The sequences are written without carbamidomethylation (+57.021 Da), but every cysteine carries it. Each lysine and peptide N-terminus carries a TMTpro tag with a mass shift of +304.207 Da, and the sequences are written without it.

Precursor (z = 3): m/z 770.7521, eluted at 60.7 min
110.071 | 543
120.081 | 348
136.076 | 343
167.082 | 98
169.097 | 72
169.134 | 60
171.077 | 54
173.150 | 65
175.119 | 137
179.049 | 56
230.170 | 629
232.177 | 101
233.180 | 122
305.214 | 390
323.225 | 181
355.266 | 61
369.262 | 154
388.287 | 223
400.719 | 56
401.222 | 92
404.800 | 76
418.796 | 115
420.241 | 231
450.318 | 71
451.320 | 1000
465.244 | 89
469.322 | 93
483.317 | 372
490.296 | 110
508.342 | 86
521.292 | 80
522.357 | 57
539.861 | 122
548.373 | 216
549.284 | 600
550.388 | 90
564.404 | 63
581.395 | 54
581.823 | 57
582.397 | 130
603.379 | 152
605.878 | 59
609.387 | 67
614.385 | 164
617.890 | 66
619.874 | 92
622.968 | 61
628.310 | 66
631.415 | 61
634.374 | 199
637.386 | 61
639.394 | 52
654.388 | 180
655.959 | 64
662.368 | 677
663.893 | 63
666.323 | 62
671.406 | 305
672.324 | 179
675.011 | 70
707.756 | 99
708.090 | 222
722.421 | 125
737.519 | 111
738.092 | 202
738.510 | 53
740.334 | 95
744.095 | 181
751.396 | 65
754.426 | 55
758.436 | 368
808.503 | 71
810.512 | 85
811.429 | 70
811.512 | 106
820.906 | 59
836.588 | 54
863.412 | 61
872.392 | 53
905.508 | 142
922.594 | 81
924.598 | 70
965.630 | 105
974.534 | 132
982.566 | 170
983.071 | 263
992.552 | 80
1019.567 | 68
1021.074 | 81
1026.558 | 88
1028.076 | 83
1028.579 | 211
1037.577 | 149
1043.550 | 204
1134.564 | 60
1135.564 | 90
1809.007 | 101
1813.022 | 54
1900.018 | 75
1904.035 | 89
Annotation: y1+ +K (451.320), y2+ +Y (614.385), y3+ +G (671.406), y4+ +S (758.436), y5+ +F (905.508), b1+ +K (737.519), b1++ (369.262), b2+ +V (836.588), b2++ (418.796), b3+ +E (965.630), b3++ (483.317), b4++ +L (539.861), b5++ +C (619.874), y6-H3PO4+ (974.534), y7-H3PO4+ (1134.564), parent-H3PO4+++ (738.092), F immonium (120.081), Y immonium (136.076), tag ion (305.214)
Matches:
* KVELCS[Phospho]FSGYK	99%
Modified residues: phosphorylation on S6
Theoretical neutral mass: 2309.2312 Da
Matched intensity: 31%
Cleavages seen: 10 of 10
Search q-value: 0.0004
From protein: Large ribosomal subunit protein eL24 (RPL24, P83731)
Neutral mass: 2309.234 Da

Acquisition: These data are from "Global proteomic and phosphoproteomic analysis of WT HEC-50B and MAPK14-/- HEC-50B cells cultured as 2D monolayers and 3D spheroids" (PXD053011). The sample is from Homo sapiens. Protease: trypsin. Which instrument and fragmentation? Orbitrap Exploris 480 and HCD.